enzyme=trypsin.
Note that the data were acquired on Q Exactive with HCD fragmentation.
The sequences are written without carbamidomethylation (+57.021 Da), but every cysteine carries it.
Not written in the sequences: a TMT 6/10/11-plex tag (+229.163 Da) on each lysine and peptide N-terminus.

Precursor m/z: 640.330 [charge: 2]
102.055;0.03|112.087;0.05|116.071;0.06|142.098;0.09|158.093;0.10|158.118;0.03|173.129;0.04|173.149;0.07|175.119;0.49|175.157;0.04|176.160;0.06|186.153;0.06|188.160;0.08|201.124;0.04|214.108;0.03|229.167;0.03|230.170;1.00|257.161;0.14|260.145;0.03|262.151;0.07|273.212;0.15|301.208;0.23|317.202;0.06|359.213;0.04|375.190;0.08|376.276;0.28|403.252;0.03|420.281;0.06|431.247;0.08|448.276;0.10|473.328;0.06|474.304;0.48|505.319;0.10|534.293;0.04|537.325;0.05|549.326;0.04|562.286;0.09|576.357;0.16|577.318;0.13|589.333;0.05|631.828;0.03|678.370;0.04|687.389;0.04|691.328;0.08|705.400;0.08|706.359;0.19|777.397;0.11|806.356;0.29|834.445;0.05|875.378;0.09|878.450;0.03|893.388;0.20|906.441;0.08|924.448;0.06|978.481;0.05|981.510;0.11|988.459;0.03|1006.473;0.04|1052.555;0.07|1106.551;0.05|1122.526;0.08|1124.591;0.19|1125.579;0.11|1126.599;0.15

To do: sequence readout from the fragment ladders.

For the precursor at m/z 640.330 in charge state 2+, the neutral mass is 1278.645 Da.

Starting from water plus a proton (19.018), the y series reads from the C-terminus:
y1 175.119: +156.101 = R
y? 474.304: +299.185 = an unread stretch
y? 589.333: +115.029 = D
From the last y ion to the whole peptide (MH+): 690.32 = an unread stretch

Series: b; read from: N-terminus; start: a proton (1.007):
b1 317.202: +316.195 = S with the terminal +229.16
b2 431.247: +114.045 = N
b3 562.286: +131.039 = M
b4 691.328: +129.042 = E
b5 806.356: +115.028 = D
b6 893.388: +87.032 = S
b7 1006.473: +113.085 = L/I
MH+ minus water minus the last b ion: 255.17 = possibly R + V (order not shown)

From b 1006.473, y 175.119 and the neutral mass: 99.07 = V

The matched peptide is SNMEDSIVR, calculated mass 1278.644 Da. Telling L from I takes more than these masses.

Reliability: almost certain
Marked peaks: y1 (175.12) | y4 (474.30) | y5 (589.33) | b1 (317.20) | b2 (431.25) | b3 (562.29) | b4 (691.33) | b5 (806.36) | b6 (893.39) | b7 (1006.47) | y1-NH3 (158.09) | y2-NH3 (257.16) | b6-H2O (875.38) | b7-H2O (988.46) | a2 (403.25) | a3 (534.29) | a7 (978.48) | imm. E (102.06) | imm. R-NH3 (112.09) | cleaved tag (230.17)